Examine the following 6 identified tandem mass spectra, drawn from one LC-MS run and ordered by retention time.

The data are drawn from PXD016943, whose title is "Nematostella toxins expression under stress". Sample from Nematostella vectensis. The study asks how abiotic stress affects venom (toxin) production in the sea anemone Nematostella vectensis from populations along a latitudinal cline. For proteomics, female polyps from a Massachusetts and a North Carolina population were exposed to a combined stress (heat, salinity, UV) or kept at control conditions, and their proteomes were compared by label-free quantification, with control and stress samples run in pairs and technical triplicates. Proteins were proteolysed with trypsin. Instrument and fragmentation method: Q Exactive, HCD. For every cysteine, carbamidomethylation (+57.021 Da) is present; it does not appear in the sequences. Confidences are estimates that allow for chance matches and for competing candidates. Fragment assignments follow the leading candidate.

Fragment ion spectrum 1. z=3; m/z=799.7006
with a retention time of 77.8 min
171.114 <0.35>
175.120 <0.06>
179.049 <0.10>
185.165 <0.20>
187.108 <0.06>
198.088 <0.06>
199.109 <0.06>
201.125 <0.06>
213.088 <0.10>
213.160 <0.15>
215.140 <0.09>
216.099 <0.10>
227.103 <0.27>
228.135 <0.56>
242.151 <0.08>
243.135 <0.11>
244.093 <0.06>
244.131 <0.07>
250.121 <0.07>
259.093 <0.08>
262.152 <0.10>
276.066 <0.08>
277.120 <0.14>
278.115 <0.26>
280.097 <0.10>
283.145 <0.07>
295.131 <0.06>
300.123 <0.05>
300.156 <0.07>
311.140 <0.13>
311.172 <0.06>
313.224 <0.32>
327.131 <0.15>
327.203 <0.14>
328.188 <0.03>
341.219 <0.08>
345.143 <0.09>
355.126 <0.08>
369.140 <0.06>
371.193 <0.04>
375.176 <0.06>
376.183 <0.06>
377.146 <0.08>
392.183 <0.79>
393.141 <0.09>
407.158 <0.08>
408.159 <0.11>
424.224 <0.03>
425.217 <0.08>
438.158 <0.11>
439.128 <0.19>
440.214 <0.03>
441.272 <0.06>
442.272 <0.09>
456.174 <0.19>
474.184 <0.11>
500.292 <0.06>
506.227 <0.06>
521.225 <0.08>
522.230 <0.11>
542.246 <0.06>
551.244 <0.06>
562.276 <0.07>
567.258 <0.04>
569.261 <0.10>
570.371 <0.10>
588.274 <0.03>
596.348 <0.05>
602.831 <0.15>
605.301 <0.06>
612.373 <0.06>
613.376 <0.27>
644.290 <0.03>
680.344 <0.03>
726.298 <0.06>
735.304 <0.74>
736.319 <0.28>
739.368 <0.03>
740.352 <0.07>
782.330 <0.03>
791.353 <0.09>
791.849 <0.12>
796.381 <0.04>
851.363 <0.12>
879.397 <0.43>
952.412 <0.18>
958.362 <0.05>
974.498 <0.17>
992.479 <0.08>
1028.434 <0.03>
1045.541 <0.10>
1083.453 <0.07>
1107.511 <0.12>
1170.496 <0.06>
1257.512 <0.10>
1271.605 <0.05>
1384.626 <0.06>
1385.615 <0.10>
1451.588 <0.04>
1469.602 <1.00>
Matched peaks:
ion	m/z
y1	175.120
y2	262.152
y3	425.217
y4	562.276
y7	851.363
y8	952.412
y9	1083.453
y10	1170.496
y11	1257.512
y13	1469.602
y13 2+	735.304
y14 2+	791.849
y18 2+	1028.434
b2	171.114
b3	228.135
b4	341.219
y13-H2O	1451.588
y13-H2O 2+	726.298
b8-H2O	796.381
a4	313.224
GIE internal	300.156
ENT-H2O internal	327.131
ENT internal	345.143
SSMT internal	407.158
EENT internal	474.184
Peptide: AVGIEENTIPDSSMTDSSHYSR picked at isotope +1
Confidence: secure
Elemental formula: C98H154N28O40S

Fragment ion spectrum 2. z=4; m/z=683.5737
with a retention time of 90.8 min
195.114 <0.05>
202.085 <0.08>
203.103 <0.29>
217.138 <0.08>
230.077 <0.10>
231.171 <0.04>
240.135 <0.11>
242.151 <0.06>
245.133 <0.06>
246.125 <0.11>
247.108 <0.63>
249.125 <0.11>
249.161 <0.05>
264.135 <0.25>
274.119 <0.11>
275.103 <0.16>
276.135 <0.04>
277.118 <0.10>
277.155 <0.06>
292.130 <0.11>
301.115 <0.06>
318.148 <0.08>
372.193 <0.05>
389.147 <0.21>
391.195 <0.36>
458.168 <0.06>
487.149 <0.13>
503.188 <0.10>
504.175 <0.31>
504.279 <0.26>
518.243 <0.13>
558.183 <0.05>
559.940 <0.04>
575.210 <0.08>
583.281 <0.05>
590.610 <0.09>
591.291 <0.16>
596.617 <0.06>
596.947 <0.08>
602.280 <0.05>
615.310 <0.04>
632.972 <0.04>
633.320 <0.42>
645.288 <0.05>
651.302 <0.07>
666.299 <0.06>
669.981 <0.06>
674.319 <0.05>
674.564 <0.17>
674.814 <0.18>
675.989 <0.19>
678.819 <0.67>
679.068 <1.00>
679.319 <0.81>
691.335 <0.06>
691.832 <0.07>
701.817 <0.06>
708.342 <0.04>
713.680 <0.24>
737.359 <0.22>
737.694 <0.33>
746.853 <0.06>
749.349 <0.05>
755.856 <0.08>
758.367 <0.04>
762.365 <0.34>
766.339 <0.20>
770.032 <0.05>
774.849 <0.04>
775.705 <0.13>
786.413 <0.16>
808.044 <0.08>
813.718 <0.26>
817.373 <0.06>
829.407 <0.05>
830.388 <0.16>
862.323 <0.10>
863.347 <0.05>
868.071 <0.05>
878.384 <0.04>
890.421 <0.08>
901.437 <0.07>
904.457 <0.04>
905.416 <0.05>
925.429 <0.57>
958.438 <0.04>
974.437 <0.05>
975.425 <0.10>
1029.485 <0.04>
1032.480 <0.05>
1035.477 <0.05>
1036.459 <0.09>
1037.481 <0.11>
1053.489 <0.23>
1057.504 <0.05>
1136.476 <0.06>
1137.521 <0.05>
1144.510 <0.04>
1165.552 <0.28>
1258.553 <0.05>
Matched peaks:
ion	m/z
y3	391.195
y4	504.279
y5	633.320
y6	762.365
y7	925.429
y8	1053.489
y9 2+	591.291
y11 2+	691.335
y12 2+	755.856
y15 3+	632.972
y16 3+	675.989
y17 3+	713.680
y18 3+	737.359
y19 3+	775.705
y20 3+	813.718
y21 3+	868.071
y21 4+	651.302
b2	292.130
y5-H2O	615.310
y8-H2O	1035.477
y8-NH3	1036.459
y8-H2O 2+	518.243
y12-H2O 2+	746.853
b2-H2O	274.119
b2-NH3	275.103
b3-NH3	389.147
b4-H2O	503.188
b4-NH3	504.175
b5-NH3	575.210
b11-H2O 2+	666.299
b12-H2O 2+	701.817
b13-H2O 2+	766.339
b14-H2O 2+	830.388
a2	264.135
precursor-H2O 4+	678.819
precursor-NH3 4+	679.068
ND-CO internal	202.085
ND internal	230.077
NDA internal	301.115
precursor-NH3 4+ isotope	679.319
y11 2+ isotope	691.832
y18 3+ isotope	737.694
Peptide: QYNDALERTEEAEKQYEEISER picked at isotope +1
Confidence: secure
Elemental formula: C114H176N32O46

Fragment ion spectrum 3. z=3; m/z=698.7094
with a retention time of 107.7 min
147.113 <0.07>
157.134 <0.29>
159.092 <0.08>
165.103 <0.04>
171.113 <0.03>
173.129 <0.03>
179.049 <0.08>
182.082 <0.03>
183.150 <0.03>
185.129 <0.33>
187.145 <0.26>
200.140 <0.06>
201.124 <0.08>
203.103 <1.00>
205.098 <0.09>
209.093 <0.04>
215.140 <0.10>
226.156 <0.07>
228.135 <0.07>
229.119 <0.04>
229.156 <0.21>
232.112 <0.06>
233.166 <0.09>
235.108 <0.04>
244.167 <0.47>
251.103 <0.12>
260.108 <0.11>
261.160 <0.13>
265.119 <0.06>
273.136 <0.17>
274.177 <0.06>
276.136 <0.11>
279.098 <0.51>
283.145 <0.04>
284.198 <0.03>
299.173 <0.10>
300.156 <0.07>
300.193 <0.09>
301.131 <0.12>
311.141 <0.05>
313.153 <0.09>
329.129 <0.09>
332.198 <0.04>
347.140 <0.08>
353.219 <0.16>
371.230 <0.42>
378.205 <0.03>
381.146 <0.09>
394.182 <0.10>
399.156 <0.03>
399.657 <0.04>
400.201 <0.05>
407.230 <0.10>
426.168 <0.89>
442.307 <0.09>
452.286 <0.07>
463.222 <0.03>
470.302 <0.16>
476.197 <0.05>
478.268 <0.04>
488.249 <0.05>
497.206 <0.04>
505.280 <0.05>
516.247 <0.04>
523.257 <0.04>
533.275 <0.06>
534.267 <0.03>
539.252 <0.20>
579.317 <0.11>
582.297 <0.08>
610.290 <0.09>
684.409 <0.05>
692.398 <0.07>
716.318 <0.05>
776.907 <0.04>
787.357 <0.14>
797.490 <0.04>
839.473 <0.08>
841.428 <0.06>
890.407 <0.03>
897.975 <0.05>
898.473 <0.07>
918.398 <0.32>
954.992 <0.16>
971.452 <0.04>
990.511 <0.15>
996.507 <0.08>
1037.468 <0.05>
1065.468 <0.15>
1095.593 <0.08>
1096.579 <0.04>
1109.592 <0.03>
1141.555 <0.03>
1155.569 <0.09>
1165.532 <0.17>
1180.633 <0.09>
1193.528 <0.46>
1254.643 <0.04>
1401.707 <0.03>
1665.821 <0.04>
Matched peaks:
ion	m/z
y1	147.113
y2	244.167
y3	407.230
y4	478.268
y5	579.317
y6	692.398
y7	839.473
y13 2+	776.907
y14 2+	841.428
y15 2+	897.975
y16 2+	954.992
y17 2+	990.511
b2	185.129
b3	299.173
b10	1155.569
b11	1254.643
b12	1401.707
y2-H2O	226.156
a2	157.134
y15 2+ isotope	898.473
Peptide: IANLELRDDDVFLTAYPK picked at isotope +1
Confidence: secure
Elemental formula: C95H149N23O30

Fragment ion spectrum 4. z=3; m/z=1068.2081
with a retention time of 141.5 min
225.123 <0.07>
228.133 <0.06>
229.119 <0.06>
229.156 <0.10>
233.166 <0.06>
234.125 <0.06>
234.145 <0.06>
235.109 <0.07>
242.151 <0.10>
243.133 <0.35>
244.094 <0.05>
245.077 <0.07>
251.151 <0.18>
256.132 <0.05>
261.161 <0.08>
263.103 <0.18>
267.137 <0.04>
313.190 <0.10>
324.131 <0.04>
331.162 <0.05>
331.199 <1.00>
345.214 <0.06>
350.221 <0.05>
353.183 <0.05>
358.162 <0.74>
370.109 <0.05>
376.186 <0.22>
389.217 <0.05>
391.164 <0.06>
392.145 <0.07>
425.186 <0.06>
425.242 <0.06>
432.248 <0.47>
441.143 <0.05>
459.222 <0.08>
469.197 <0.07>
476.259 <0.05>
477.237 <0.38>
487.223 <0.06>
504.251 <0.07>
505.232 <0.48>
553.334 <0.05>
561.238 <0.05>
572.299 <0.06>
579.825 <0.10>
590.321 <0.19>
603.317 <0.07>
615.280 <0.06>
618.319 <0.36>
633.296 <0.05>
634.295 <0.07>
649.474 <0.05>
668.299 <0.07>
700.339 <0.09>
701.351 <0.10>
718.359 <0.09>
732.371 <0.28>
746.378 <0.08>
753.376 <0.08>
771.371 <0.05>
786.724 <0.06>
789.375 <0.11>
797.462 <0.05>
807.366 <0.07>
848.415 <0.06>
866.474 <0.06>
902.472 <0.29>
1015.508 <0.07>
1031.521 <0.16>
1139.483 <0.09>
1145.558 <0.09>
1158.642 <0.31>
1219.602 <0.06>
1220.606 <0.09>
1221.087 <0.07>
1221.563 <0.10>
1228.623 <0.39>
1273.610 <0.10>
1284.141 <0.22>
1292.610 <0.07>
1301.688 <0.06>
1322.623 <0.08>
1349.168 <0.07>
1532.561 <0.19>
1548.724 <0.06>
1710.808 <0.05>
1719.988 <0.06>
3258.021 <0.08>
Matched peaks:
ion	m/z
y2	234.145
y3	331.199
y4	432.248
y6	732.371
y8	902.472
y9	1031.521
y10	1145.558
y11	1273.610
y12 2+	701.351
y21 2+	1228.623
y23 2+	1349.168
b2	243.133
b3	358.162
b4	505.232
b5	618.319
b6	746.378
b22 2+	1292.610
y3-H2O	313.190
y21-H2O 2+	1219.602
b2-H2O	225.123
b4-H2O	487.223
b22-NH3 2+	1284.141
a4	477.237
a5	590.321
LD internal	229.119
FI-CO internal	233.166
DF-CO internal	235.109
IQ internal	242.151
NE internal	244.094
ED internal	245.077
FI internal	261.161
DF internal	263.103
DFI internal	376.186
FIQ internal	389.217
EDF internal	392.145
PVLD internal	425.242
DFIQ internal	504.251
PVLDK internal	553.334
Peptide: LEDFIQPVLDKMLEEQQNEGINWTPSK picked at isotope +1
Confidence: secure
Elemental formula: C142H221N35O47S

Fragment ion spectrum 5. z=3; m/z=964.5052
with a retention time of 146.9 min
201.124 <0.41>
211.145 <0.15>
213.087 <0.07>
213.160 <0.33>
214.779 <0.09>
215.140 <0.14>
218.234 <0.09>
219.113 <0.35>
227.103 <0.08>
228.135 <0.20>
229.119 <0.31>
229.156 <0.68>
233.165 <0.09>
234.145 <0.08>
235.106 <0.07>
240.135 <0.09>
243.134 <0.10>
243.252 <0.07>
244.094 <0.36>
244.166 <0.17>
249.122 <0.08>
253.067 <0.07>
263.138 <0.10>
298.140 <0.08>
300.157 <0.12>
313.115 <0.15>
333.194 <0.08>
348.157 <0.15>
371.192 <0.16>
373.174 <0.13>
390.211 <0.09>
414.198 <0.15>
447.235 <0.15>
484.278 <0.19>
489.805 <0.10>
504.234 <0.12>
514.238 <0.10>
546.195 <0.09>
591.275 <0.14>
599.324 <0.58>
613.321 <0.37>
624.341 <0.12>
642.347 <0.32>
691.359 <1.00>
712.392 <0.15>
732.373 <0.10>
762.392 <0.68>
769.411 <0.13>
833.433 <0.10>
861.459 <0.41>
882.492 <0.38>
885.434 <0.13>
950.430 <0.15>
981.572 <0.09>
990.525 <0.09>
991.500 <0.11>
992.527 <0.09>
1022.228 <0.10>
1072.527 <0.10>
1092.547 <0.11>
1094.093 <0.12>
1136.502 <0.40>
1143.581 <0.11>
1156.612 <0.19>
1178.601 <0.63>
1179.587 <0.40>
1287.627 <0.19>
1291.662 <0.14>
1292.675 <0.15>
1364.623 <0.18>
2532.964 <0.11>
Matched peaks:
ion	m/z
y2	333.194
y3	390.211
y4	447.235
y6	691.359
y7	762.392
y8	861.459
y11	1178.601
y12	1291.662
b3	300.157
b4	371.192
b5	484.278
b6	613.321
b7	712.392
b8	769.411
b9	882.492
b10	981.572
y12 isotope	1292.675
Peptide: VAEALEVGLVGVNESMISTEVAPFGGWK picked at isotope +2
Confidence: probable
Elemental formula: C130H205N31O41S

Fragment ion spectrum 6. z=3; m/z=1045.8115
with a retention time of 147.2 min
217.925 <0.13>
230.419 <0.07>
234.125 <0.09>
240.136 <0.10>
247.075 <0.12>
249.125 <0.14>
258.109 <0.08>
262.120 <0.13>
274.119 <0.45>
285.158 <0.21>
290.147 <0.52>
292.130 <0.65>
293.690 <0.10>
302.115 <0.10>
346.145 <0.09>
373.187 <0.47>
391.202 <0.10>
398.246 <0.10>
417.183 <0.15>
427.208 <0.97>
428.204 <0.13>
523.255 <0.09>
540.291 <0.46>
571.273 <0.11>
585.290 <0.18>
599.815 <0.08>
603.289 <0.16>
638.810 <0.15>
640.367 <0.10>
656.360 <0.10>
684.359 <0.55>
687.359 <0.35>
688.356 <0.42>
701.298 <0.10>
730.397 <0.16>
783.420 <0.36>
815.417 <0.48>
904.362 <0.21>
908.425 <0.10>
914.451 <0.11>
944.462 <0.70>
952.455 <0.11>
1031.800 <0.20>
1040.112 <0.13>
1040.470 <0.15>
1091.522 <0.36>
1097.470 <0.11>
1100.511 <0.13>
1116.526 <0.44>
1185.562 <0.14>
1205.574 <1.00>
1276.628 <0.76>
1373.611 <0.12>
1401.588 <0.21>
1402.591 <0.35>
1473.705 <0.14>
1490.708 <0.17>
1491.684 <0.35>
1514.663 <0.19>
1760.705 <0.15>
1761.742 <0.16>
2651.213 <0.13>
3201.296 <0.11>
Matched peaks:
ion	m/z
y2	290.147
y3	427.208
y4	540.291
y5	687.359
y6	815.417
y7	944.462
y8	1091.522
y9	1205.574
y9 2+	603.289
y10 2+	638.810
y12	1490.708
y19 2+	1116.526
b2	292.130
b3	391.202
b7	904.362
b12	1401.588
b12 2+	701.298
b13	1514.663
b2-H2O	274.119
b3-H2O	373.187
NF-CO internal	234.125
MD internal	247.075
EQ internal	258.109
NF internal	262.120
VAN internal	285.158
MDV internal	346.145
DGIM internal	417.183
b12 isotope	1402.591
Peptide: (carb)-FTVDCTHPVEDGIMDVANFEQFLHDR
Confidence: probable
Elemental formula: C136H199N37O45S2